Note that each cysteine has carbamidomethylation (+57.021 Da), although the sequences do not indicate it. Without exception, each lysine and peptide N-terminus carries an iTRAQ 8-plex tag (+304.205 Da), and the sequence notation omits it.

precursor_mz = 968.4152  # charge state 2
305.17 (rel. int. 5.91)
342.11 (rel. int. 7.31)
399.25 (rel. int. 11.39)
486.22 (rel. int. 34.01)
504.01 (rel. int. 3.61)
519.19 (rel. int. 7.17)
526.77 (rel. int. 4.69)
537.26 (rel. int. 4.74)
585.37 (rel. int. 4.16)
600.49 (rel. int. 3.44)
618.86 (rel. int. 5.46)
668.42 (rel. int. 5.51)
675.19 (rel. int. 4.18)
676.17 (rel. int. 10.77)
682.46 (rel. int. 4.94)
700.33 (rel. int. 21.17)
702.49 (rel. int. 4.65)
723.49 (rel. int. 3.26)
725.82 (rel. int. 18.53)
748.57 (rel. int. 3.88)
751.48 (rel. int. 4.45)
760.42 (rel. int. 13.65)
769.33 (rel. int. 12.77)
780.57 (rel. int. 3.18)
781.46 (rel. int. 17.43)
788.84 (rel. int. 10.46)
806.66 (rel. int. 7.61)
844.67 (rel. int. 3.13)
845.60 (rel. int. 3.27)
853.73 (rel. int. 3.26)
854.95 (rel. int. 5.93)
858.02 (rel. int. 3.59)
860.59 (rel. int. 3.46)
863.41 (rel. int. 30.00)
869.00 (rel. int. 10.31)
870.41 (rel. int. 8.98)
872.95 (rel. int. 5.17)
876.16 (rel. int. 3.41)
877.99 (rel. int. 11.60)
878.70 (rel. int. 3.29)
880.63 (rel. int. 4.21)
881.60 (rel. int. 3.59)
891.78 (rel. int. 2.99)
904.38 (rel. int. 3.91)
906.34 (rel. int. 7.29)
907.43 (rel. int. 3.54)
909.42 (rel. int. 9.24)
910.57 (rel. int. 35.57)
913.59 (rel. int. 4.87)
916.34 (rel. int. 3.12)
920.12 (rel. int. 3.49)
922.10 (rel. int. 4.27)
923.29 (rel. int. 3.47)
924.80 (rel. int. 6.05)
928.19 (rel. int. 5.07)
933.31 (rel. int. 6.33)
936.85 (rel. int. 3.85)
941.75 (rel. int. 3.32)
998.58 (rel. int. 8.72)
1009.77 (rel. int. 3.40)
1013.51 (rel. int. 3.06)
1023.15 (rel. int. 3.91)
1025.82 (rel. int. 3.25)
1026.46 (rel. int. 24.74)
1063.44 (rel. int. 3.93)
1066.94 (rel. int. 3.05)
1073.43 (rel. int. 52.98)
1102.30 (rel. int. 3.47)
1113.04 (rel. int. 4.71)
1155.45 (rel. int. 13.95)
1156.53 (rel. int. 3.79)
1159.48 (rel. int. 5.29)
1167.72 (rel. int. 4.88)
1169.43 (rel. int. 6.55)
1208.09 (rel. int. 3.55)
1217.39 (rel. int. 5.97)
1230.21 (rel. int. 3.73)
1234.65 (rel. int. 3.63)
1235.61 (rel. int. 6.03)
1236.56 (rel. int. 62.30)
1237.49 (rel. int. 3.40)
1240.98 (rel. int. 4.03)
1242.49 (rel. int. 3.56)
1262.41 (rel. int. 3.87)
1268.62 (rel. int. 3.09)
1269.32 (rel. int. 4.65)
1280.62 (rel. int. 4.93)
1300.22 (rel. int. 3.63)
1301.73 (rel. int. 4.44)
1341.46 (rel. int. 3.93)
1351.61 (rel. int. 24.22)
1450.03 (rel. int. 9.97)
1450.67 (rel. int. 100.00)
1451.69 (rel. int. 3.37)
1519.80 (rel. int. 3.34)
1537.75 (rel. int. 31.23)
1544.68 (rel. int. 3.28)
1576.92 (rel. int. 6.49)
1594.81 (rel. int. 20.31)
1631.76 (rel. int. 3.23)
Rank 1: SEM(+15.99)IEYYDVSGCY (secure)
PTMs: oxidation on M3
Theoretical neutral mass: 1934.8221 Da
Identified fragments:
m/z 342.11: y2
m/z 399.25: y3
m/z 486.22: y4
m/z 585.37: y5
m/z 700.33: y6
m/z 863.41: y7
m/z 1026.46: y8
m/z 1155.45: y9
m/z 1268.62: y10
m/z 1544.68: y12
m/z 668.42: b3
m/z 781.46: b4
m/z 910.57: b5
m/z 1073.43: b6
m/z 1236.56: b7
m/z 1351.61: b8
m/z 1450.67: b9
m/z 1537.75: b10
m/z 1594.81: b11
m/z 1519.80: b10-H2O
m/z 1156.53: y9 13C
m/z 1237.49: b7 13C
m/z 1451.69: b9 13C

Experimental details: The sample comes from Rattus rattus. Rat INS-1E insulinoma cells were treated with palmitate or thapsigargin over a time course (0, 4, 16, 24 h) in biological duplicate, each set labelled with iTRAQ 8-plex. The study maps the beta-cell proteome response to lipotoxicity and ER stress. Recorded for this sample: material: INS-1E insulinoma cells; strain: INS-1E. Proteolysis: trypsin. Spectra from LTQ Orbitrap Velos, fragmentation method CID. Fragment masses are of low resolution, good to about 0.5 m/z.